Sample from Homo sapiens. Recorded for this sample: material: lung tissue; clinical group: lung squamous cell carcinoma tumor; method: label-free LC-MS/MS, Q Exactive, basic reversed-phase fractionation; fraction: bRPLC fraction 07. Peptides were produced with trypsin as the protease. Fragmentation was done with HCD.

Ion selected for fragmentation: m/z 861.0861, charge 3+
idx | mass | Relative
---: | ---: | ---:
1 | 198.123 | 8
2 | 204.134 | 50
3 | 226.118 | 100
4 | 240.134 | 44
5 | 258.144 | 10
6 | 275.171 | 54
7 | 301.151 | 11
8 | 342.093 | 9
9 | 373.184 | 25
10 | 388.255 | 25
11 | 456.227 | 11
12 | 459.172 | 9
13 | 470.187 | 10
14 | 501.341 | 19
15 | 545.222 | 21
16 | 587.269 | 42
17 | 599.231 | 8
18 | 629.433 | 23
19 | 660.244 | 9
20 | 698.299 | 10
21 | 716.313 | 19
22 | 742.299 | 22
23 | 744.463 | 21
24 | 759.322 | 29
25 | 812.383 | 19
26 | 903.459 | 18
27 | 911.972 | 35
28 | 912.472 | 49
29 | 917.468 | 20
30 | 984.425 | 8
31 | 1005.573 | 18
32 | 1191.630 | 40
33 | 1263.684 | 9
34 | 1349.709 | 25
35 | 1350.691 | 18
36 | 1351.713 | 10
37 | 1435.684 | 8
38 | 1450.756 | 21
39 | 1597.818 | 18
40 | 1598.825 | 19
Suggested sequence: [Carbamyl]-EKEDDVPQFTSAGENFDKLLAGK
Match confidence: near certain
Modified residues: carbamylation on the N-terminus | Elemental formula: C112H173N29O41 | Calculated mass: 2580.2344 Da | Protein: Cytosol aminopeptidase (LAP3, P28838) | Protein's organism: Homo sapiens
Fragment ions: y2 (204.134); y3 (275.171); y4 (388.255); y5 (501.341); y6 (629.433); y7 (744.463); y9 (1005.573); y11 (1191.630); y13 (1349.709); y14 (1450.756); y15 (1597.818); y17(2+) (911.972); b2 (301.151); b4 (545.222); b5 (660.244); b6 (759.322); b8 (984.425); y3-NH3 (258.144); y17-NH3(2+) (903.459); b6-NH3 (742.299); PQ-CO internal (198.123); PQ internal (226.118); EDDV internal (459.172); y17(2+) M+1 (912.472); y15 M+1 (1598.825)